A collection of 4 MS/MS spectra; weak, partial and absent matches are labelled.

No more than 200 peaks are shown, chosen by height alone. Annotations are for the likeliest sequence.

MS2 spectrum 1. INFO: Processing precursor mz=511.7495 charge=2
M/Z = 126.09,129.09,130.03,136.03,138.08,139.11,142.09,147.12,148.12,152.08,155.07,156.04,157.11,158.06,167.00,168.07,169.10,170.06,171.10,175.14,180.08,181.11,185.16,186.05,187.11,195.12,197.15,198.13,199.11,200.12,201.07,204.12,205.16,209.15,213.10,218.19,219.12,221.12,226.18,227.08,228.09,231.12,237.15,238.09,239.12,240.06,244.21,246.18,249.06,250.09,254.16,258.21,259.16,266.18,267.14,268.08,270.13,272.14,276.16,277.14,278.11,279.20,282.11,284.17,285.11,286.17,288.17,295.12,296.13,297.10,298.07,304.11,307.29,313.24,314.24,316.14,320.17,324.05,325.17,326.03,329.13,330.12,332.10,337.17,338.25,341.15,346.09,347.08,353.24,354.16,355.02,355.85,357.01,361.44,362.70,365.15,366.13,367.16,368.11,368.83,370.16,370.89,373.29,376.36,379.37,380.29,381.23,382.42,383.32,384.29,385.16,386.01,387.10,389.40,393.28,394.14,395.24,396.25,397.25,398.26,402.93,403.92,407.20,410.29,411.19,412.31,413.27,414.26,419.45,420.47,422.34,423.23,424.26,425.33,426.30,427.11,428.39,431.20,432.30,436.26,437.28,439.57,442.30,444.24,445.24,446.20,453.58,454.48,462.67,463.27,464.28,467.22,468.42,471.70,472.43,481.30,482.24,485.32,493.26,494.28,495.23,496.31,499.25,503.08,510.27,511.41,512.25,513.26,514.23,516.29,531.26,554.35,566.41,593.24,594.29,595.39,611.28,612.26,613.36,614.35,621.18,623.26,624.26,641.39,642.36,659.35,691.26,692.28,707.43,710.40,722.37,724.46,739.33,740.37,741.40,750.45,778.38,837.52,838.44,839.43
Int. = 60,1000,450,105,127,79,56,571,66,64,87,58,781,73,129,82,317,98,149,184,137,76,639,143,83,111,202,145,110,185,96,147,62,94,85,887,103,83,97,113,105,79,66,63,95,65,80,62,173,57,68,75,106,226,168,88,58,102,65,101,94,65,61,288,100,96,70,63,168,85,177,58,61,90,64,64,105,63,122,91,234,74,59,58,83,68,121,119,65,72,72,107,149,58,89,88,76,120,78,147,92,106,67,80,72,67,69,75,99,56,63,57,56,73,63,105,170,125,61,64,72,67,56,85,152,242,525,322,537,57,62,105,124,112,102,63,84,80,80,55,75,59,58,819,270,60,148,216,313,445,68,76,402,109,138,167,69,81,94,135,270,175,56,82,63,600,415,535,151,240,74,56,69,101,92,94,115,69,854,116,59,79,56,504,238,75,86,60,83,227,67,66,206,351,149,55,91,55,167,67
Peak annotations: y1 +K 147.12 | y2 +A 218.19 | y4 +PE 444.24 | y5 +S[Phospho] 611.28 | y6 +K 739.33 | y7 +V 838.44 | y8²⁺ +P 468.42 | b2 +SP 185.16 | b3 +V 284.17 | b4 +K 412.31 | y1-H2O 129.09 | y2-H2O 200.12 | y6-H3PO4 641.39 | y6-NH3 722.37 | y7-H3PO4 740.37 | y8-H3PO4 837.52 | b3-H2O 266.18 | b4-NH3 395.24 | b5-H3PO4 481.30 | b7-H3PO4 707.43 | b8-H3PO4 778.38 | a2 157.11 | p-H3PO4²⁺ 462.67 | y4 13C 445.24 | b5-H3PO4 13C 482.24 | y6-H3PO4 13C 642.36 | y7-H3PO4 13C 741.40 | y7 13C 839.43
Peptide candidates:
1. SPVKS[Phospho]PEAK 0.99

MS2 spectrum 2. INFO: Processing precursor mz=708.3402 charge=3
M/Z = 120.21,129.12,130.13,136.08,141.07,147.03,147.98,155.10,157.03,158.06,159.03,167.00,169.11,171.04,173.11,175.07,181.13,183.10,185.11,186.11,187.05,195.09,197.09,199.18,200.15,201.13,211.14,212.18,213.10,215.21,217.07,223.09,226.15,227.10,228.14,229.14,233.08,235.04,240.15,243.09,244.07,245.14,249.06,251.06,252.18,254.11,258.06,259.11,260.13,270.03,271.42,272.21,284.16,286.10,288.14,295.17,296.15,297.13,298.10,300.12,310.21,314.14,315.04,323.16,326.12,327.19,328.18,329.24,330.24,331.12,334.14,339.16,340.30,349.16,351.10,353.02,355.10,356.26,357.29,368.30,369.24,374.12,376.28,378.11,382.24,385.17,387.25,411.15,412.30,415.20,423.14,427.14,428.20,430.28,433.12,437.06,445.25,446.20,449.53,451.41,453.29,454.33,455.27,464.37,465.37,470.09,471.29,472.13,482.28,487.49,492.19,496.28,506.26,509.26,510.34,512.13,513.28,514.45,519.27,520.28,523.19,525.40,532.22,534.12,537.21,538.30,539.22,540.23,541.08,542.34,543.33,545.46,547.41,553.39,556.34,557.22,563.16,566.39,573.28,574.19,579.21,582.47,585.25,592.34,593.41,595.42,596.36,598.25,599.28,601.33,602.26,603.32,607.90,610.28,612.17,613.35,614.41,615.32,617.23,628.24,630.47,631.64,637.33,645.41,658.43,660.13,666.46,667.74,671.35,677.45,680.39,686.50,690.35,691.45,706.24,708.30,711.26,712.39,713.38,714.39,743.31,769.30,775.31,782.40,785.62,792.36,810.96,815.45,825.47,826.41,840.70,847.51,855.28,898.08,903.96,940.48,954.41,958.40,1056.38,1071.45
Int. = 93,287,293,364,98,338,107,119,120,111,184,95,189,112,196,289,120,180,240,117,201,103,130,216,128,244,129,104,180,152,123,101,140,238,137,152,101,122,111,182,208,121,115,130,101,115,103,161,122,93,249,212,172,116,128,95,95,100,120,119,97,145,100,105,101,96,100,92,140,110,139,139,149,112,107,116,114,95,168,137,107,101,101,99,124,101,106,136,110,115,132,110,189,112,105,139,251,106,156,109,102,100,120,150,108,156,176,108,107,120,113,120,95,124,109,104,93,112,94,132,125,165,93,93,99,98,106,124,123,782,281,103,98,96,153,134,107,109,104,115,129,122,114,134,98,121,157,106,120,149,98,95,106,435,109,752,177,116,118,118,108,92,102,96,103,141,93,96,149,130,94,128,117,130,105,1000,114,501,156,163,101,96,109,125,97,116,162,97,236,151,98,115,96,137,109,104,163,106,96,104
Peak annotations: y1 +R 175.07 | y3 +QA 374.12 | y4 +A 445.25 | y5 +P 542.34 | y6 +A 613.35 | y7 +V 712.39 | y8 +L 825.47 | b2 +SA 159.03 | b7 769.30 | b10 +ASE 1056.38 | y5 13C 543.33 | y6 13C 614.41 | y7 13C 713.38
Peptide candidates:
1. SALNS[Phospho]ESASELELVAPAQAR 0.50
2. SALNSES[Phospho]ASELELVAPAQAR 0.20
3. SALNSESAS[Phospho]ELELVAPAQAR 0.20
4. S[Phospho]ALNSESASELELVAPAQAR 0.05
The fragments leave the site open.

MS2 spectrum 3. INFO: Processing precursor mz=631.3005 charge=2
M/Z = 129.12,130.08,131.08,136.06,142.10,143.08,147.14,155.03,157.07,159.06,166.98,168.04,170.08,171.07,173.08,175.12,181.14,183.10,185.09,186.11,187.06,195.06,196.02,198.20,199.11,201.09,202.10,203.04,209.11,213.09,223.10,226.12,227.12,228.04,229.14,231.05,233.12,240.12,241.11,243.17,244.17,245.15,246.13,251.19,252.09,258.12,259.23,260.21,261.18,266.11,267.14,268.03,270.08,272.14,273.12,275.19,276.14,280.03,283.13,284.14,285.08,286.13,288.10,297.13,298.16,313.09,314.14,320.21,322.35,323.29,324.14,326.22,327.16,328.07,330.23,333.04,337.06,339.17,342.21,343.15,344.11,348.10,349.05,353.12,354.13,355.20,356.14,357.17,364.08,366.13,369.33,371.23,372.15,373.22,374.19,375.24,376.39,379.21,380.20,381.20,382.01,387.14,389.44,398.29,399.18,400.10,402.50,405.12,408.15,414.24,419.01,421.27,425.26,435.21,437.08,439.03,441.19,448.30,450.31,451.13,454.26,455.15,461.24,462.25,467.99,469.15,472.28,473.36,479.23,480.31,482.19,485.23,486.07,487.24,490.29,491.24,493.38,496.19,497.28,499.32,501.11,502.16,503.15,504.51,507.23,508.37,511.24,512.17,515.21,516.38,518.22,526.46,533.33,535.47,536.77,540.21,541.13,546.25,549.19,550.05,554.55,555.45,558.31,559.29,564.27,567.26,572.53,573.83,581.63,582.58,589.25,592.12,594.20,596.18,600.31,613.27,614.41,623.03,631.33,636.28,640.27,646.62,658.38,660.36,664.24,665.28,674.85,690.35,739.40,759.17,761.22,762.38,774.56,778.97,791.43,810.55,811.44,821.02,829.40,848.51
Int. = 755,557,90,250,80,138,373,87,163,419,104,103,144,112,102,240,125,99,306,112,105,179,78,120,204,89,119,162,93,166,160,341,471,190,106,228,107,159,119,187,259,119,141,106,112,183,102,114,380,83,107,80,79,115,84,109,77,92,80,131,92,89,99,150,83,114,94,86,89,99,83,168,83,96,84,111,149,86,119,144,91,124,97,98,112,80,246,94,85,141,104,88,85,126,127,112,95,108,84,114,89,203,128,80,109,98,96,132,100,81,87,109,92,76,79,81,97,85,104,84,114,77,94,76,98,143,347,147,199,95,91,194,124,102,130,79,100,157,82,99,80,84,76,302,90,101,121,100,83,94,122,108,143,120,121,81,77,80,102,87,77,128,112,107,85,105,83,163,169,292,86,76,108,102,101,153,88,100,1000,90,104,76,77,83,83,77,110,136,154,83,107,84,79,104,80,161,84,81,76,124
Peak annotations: y1 +K 147.14 | y2 +N 261.18 | y3 +I 374.19 | y4 +H 511.24 | y5 +E 640.27 | y6 +V 739.40 | y7 +A 810.55 | b2 +GV 157.07 | y3-H2O 356.14 | y9-H3PO4²⁺ 504.51 | b3-H3PO4 226.12 | b4-H3PO4 354.13 | b5-H3PO4 425.26 | a2 129.12 | p-H3PO4²⁺ 582.58 | y7 13C 811.44
Peptide candidates:
1. GVS[Phospho]QAVEHINK 0.99

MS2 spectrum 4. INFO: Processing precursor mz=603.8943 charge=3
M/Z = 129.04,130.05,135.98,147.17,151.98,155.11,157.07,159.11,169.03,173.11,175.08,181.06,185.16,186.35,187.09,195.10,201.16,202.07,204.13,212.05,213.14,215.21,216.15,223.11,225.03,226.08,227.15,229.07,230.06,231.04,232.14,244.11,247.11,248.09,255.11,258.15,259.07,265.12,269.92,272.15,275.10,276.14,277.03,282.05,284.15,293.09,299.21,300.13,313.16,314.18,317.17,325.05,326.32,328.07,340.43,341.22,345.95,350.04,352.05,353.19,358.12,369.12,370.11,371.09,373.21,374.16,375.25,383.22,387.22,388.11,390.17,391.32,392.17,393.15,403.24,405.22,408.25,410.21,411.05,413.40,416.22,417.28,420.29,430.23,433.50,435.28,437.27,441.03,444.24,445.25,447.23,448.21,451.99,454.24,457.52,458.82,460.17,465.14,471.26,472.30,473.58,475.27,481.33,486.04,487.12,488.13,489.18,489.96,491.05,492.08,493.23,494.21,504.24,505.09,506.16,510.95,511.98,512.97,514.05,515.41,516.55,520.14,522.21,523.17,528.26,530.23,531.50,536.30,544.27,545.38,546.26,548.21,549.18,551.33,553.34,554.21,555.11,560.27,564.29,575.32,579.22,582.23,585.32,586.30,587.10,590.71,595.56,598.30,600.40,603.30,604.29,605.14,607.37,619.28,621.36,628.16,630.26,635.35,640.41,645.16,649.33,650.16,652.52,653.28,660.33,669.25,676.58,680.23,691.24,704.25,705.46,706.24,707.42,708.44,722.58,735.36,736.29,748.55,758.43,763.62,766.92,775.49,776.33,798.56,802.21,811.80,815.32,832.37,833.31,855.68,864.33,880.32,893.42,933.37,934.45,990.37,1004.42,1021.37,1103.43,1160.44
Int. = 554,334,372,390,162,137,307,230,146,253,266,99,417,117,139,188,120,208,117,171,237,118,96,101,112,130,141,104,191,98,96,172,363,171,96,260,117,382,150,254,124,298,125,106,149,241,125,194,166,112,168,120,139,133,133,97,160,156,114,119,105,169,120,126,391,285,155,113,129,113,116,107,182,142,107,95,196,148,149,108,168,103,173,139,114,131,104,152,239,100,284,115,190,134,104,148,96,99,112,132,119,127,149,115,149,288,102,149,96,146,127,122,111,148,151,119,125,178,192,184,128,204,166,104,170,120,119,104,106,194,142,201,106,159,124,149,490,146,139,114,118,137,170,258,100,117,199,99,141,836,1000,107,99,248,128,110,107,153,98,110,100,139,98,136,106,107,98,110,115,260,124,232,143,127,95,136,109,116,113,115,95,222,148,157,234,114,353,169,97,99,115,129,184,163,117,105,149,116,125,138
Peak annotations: y1 +K 147.17 | y2 +E 276.14 | y3 +E 405.22 | y4 +D 520.14 | y5 +D 635.35 | y6 +S[Phospho] 802.21 | b2 +EY 293.09 | b3 +V 392.17 | b7²⁺ 390.17 | b8 +T 880.32 | b14²⁺ 832.37 | y1-H2O 129.04 | y6-H3PO4 704.25 | a2 265.12 | imm. Y 135.98
Peptide candidates:
1. EYVSNDATQS[Phospho]DDEEK 0.98

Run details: Taxon: Mus musculus. Run on Orbitrap Fusion Lumos. Low-resolution MS/MS; allow 0.5 m/z on fragment masses.